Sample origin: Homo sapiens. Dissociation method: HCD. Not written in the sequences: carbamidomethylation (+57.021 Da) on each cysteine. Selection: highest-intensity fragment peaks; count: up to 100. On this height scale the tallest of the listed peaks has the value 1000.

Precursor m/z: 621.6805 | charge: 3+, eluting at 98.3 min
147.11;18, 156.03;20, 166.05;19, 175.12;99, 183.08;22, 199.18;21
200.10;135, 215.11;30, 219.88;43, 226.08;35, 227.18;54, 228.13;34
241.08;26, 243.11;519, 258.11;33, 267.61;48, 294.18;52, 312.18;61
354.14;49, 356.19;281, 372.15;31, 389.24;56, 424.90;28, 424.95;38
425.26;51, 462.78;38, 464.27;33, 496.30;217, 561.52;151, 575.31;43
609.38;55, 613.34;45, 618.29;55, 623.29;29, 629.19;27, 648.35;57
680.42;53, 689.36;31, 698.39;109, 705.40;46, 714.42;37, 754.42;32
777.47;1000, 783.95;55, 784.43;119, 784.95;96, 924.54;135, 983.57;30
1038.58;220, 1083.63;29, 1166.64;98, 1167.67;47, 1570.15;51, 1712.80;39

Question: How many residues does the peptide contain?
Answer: Number of residues: 16.

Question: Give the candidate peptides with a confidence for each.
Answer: [+43.0058]-AQLLVEQNFPAIAIHR
How sure: secure, 99%

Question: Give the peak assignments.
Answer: 175.12: y(1) | 199.18: LL-CO internal | 215.11: a(2) | 226.08: b(2)-NH3 | 227.18: LL internal | 243.11: b(2) | 258.11: EQ internal | 312.18: y(2) | 354.14: EQN-H2O internal | 356.19: b(3) | 372.15: EQN internal | 389.24: y(7) 2+ | 425.26: y(3) | 462.78: y(8) 2+ | 496.30: y(4) | 575.31: y(10)-NH3 2+ | 609.38: y(5) | 648.35: y(11) 2+ | 680.42: y(6) | 689.36: y(12)-NH3 2+ | 754.42: y(13) 2+ | 777.47: y(7) | 924.54: y(8) | 1038.58: y(9) | 1166.64: y(10)

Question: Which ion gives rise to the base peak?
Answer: Ion y(7) is the peak at m/z 777.47: the last 7 residues (PAIAIHR), charge 1+.

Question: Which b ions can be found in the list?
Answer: b2 and b3.

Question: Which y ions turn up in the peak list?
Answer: y1, y2, y3, y4, y5, y6, y7, y8, y9, y10, y11 and y13.